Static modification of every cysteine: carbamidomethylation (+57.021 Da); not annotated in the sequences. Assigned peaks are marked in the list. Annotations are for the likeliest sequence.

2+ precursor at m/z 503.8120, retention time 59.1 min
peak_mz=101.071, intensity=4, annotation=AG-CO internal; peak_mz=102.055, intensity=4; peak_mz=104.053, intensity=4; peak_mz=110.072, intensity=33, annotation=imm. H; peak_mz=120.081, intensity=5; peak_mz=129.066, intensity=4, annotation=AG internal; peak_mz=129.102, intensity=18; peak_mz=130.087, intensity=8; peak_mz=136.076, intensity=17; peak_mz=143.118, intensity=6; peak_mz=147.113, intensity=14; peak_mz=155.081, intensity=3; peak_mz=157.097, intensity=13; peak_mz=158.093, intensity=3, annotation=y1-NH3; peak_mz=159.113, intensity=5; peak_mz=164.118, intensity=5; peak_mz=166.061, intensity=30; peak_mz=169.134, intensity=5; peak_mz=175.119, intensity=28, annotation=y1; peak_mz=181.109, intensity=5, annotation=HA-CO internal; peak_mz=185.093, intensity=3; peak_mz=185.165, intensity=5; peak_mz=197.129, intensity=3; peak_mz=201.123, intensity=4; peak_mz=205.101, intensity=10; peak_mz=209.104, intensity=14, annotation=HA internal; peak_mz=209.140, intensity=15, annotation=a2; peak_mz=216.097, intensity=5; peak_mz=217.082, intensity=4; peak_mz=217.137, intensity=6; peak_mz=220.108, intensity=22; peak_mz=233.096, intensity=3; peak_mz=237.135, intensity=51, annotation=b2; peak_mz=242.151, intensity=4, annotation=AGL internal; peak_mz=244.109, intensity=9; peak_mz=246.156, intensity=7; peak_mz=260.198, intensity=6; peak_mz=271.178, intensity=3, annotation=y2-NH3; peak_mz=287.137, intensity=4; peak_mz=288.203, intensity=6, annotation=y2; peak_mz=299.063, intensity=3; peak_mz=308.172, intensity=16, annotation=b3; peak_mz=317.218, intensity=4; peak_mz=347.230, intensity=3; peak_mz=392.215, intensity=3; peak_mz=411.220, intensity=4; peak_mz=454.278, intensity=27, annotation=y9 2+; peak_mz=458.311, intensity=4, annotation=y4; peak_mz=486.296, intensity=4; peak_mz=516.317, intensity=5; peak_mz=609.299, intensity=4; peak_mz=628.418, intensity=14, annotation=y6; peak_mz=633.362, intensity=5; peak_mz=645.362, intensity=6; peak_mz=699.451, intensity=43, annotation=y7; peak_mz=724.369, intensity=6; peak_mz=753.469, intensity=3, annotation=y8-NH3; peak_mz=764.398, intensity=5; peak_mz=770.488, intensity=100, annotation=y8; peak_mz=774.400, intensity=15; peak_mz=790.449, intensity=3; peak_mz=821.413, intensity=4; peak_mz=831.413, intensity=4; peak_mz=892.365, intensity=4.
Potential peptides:
- VHAAGLGLIR (high)
Theoretical neutral mass: 1005.6083 Da
Precursor mass error: +1.1 ppm
Explained intensity: 55%
Cleavages seen: 7 of 9
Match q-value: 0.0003
Order not fixed by the main ion series: G5-L6, G7-L8

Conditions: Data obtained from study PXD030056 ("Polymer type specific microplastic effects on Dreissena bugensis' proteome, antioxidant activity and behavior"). The sample was sourced from Dreissena rostriformis bugensis. The sample was digested using trypsin. Data were collected on Q Exactive HF-X.